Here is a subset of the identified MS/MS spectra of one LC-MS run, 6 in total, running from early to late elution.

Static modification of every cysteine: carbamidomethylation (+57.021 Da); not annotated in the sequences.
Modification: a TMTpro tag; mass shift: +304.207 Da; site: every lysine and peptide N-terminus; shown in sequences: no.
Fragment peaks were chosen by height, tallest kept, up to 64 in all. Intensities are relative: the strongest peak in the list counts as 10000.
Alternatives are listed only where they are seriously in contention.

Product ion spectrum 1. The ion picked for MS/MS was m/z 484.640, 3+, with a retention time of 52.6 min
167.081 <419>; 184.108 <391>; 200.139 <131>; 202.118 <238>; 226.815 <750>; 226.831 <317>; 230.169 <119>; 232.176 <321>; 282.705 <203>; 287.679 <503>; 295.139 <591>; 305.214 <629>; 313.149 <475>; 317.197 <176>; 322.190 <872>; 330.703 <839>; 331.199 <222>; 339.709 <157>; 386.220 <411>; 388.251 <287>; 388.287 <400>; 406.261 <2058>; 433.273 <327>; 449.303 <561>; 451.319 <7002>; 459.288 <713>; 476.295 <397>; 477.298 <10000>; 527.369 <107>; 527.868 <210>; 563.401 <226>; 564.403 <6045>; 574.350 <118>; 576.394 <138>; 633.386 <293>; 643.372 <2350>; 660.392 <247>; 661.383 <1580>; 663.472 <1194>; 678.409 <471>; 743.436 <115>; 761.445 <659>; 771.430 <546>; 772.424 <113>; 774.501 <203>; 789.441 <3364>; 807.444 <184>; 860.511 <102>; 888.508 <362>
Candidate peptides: {"TAPSQVLK": "99%"}
Share of listed intensity explained: 81%; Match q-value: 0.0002
Ions assigned:
- y1, 451.319
- y2, 564.403
- y2 2+, 282.705
- y3, 663.472
- b1, 406.261
- b2, 477.298
- b3, 574.350
- b4, 661.383
- b5, 789.441
- b6, 888.508
- y4-NH3, 774.501
- b2-H2O, 459.288
- b4-H2O, 643.372
- b5-H2O, 771.430
- a2, 449.303
- a4, 633.386
- a5, 761.445
- a6, 860.511
- int PSQ-H2O, 295.139
- int PSQ, 313.149
- tag ion, 305.214

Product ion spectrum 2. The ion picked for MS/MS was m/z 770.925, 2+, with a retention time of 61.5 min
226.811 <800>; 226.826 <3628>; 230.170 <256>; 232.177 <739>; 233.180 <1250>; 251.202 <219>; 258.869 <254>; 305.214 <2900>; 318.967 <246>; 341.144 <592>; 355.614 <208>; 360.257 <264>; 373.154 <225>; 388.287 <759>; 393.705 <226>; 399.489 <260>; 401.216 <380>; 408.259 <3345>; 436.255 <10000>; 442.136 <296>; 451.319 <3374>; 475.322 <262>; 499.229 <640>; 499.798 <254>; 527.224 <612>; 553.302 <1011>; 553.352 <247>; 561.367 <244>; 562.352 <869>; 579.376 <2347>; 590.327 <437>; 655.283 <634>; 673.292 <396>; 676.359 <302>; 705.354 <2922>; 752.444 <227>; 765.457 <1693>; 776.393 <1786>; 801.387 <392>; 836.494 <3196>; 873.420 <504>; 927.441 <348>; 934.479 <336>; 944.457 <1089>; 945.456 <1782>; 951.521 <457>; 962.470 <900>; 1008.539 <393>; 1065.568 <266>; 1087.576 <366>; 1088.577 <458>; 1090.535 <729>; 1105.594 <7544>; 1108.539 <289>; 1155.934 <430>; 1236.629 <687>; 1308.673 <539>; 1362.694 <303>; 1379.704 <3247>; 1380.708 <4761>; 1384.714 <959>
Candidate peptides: {"MPGDAWQK": "99%"}
Share of listed intensity explained: 64%; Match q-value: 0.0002
Ions assigned:
- y1, 451.319
- y2, 579.376
- y3, 765.457
- y4, 836.494
- y5, 951.521
- y6, 1008.539
- y7, 1105.594
- y7 2+, 553.302
- b1, 436.255
- b3, 590.327
- b4, 705.354
- b5, 776.393
- b6, 962.470
- b7, 1090.535
- y2-H2O, 561.367
- y2-NH3, 562.352
- y7-H2O, 1087.576
- y7-NH3, 1088.577
- b6-H2O, 944.457
- a1, 408.259
- a6, 934.479
- int PGDA, 341.144
- int PGDAW, 527.224
- int PGDAWQ, 655.283
- tag ion, 305.214

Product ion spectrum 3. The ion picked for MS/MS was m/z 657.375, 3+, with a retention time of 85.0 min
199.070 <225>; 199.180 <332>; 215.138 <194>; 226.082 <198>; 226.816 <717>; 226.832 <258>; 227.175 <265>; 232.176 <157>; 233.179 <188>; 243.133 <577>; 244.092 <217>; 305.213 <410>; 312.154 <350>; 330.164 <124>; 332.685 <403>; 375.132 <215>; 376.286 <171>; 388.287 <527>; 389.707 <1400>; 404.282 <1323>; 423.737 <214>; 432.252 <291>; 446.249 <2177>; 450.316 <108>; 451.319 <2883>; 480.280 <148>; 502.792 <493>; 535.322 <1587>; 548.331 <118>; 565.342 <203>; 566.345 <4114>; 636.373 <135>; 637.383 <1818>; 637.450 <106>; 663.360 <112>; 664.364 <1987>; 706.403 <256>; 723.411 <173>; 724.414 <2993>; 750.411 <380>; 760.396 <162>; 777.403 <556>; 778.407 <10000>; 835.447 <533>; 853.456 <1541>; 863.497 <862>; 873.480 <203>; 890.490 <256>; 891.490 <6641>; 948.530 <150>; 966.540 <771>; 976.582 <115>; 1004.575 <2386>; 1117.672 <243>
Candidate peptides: {"VMENLLLESADK": "99%"}
Share of listed intensity explained: 83%; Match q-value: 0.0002
Ions assigned:
- y1, 451.319
- y2, 566.345
- y3, 637.383
- y4, 724.414
- y5, 853.456
- y6, 966.540
- b1, 404.282
- b2, 535.322
- b3, 664.364
- b4, 778.407
- b5, 891.490
- b6, 1004.575
- y2-H2O, 548.331
- y4-H2O, 706.403
- y5-H2O, 835.447
- y6-H2O, 948.530
- b4-H2O, 760.396
- b5-H2O, 873.480
- a1, 376.286
- a3, 636.373
- a4, 750.411
- a5, 863.497
- a6, 976.582
- int LL-CO, 199.180
- int LE-CO, 215.138
- int EN-H2O, 226.082
- int LL, 227.175
- int LE, 243.133
- int EN, 244.092
- int LES-H2O, 312.154
- int LES, 330.164
- int MEN, 375.132
- tag ion, 305.213

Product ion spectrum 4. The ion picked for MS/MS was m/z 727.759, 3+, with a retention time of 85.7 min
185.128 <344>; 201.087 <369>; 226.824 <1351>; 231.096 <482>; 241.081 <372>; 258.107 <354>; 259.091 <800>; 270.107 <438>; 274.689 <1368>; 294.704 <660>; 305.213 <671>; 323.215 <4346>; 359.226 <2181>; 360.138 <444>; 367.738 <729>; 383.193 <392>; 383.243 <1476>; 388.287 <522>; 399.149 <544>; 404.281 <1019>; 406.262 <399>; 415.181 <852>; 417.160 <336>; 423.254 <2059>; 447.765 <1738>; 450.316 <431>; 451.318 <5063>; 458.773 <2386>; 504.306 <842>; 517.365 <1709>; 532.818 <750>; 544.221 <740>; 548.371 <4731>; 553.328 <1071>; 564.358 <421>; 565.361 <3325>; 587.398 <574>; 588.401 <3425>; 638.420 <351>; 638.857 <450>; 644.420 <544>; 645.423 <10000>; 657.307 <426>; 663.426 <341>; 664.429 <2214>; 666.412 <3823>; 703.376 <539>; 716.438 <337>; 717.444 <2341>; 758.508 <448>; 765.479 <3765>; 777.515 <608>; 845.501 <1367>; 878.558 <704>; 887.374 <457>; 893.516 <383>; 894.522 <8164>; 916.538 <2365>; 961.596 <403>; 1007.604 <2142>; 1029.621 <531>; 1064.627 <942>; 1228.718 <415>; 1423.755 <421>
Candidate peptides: {"TFLVEIGTEELPPK": "99%"}
Share of listed intensity explained: 53%; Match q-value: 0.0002
Ions assigned:
- y1, 451.318
- y2, 548.371
- y2 2+, 274.689
- y3, 645.423
- y3 2+, 323.215
- y4, 758.508
- b1, 406.262
- b2, 553.328
- b3, 666.412
- b4, 765.479
- b5, 894.522
- b6, 1007.604
- b7, 1064.627
- b10, 1423.755
- a3, 638.420
- int TE, 231.096
- int EE-H2O, 241.081
- int EE, 259.091
- int TEE, 360.138
- int GTEE, 417.160
- tag ion, 305.213
Probably co-isolated: VLAEQALAQPTTDELM(ox)TLVNK (4+, m/z 728.16): b2 517.365, y2 565.361, b3 588.401, y3 664.429, b4 717.444, y4 777.515, b5 845.501, y5 878.558, b6 916.538, b7 1029.621, b9 1228.718

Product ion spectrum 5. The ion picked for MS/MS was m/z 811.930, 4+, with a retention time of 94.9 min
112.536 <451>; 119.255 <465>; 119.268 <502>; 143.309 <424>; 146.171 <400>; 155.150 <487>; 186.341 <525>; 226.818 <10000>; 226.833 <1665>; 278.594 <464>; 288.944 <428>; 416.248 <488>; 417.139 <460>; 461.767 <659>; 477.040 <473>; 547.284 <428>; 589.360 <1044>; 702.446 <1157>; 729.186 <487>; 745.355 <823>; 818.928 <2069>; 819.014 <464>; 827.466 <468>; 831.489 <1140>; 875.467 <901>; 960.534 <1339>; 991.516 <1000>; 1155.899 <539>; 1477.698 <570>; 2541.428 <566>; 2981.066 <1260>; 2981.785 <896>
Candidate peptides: {"QGVLEEFGVTMIGATADAIDKAEDR": "90%"}
Share of listed intensity explained: 28%; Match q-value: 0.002
Ions assigned:
- y5 2+, 461.767
- y13 2+, 818.928
- y14 2+, 875.467
- y16 2+, 991.516
- b3, 589.360
- b4, 702.446
- b5, 831.489
- b6, 960.534

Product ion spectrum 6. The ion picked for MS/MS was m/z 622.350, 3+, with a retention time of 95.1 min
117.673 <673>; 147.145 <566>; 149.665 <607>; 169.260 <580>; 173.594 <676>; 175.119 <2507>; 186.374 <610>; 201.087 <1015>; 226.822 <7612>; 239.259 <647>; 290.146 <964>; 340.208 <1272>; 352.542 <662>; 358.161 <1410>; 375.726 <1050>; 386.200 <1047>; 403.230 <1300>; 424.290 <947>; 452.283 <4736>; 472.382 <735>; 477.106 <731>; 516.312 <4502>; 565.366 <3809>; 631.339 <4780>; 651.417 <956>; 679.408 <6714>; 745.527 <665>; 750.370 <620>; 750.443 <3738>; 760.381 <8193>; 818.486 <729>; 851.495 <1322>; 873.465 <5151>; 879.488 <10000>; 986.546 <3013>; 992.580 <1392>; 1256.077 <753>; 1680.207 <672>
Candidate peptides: {"FLNAEIIEDILDR": "99%"}
Share of listed intensity explained: 77%; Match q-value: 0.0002
Ions assigned:
- y1, 175.119
- y2, 290.146
- y3, 403.230
- y4, 516.312
- y5, 631.339
- y6, 760.381
- y7, 873.465
- y8, 986.546
- b1, 452.283
- b2, 565.366
- b3, 679.408
- b4, 750.443
- b5, 879.488
- b6, 992.580
- y3-NH3, 386.200
- a1, 424.290
- a3, 651.417
- a5, 851.495
- int AE, 201.087
- int IED, 358.161

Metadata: For digestion, trypsin was used. Instrument of acquisition: Orbitrap Fusion Lumos.